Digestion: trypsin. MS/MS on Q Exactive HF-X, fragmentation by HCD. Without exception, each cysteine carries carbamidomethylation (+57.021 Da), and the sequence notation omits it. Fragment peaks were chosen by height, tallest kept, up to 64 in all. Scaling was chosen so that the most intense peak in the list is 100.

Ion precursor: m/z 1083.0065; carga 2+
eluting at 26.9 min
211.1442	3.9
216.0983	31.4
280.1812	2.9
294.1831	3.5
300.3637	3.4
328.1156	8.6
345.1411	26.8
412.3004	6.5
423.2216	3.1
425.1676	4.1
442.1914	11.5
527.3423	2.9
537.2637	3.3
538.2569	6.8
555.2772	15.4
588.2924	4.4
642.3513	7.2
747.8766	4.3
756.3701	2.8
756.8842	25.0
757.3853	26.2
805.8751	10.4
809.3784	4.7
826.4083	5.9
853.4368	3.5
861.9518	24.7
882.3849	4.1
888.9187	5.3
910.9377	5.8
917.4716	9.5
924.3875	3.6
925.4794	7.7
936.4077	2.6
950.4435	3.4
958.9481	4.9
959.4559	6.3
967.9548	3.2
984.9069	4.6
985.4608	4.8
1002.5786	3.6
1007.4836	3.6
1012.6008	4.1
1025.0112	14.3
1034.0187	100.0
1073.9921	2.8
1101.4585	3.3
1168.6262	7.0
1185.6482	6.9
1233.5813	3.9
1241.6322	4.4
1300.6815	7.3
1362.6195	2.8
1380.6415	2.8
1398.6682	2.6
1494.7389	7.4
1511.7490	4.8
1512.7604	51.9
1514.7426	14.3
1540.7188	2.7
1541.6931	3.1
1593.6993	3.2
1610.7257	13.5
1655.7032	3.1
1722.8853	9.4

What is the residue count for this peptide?
The peptide has 18 residues.

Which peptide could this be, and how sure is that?
SQEPIPDDQK(+4.03)VS(+79.97)DDDK(+4.03)EK(+4.03)
Conf.: near certain
Alternative assignments: n/a

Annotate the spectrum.
  211.1442 internal PI
  216.0983 b2
  280.1812 y2
  328.1156 b3-NH3
  345.1411 b3
  412.3004 y3
  423.2216 internal PIPD
  425.1676 b4-NH3
  442.1914 b4
  537.2637 b5-H2O
  538.2569 b5-NH3
  555.2772 b5
  588.2924 internal PDDQK(+4.03)
  642.3513 y5
  756.8842 y13-H3PO4++
  757.3853 y6
  805.8751 y13++
  826.4083 y7-H3PO4
  861.9518 y15-H3PO4++
  882.3849 b8
  910.9377 y15++
  924.3875 y7
  925.4794 y8-H3PO4
  958.9481 b17-H3PO4++
  959.4559 b17-H3PO4++ 13C
  1034.0187 precursor-H3PO4++
  1073.9921 precursor-H2O++
  1185.6482 y10-H3PO4
  1241.6322 b11
  1300.6815 y11-H3PO4
  1380.6415 y11-H2O
  1398.6682 y11
  1512.7604 y13-H3PO4
  1540.7188 b14-H3PO4
  1593.6993 y13-NH3
  1610.7257 y13
  1722.8853 y15-H3PO4

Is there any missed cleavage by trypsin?
None were missed.

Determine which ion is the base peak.
The ion at m/z 1034.0187 is precursor-H3PO4++, corresponding to the whole peptide after loss of phosphoric acid.

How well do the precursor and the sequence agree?
The error is +1.0 ppm, given a calculated m/z of 1083.0054.

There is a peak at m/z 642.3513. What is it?
m/z 642.3513 is due to y5, that is, the last 5 residues (DDKEK), charge 1+.